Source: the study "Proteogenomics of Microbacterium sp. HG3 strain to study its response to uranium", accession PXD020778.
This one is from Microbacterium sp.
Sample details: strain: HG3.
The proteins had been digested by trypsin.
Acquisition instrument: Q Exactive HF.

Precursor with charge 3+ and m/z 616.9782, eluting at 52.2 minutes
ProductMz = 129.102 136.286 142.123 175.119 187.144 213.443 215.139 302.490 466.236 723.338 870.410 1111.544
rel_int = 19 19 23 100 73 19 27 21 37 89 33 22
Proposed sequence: LTTADHVGLAFGAEYQR
Conf.: good
Other possibilities: -
Chemical formula: C82H125N23O26 | Theoretical neutral mass: 1847.9166 Da | Precursor error: -2.1 ppm | Intensity explained: 79% | Backbone bonds with an ion: 6 of 16 | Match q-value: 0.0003
Assigned peaks:
175.119  y(1)
187.144  a(2)
215.139  b(2)
466.236  y(3)
723.338  y(6)
870.410  y(7)
1111.544  y(10)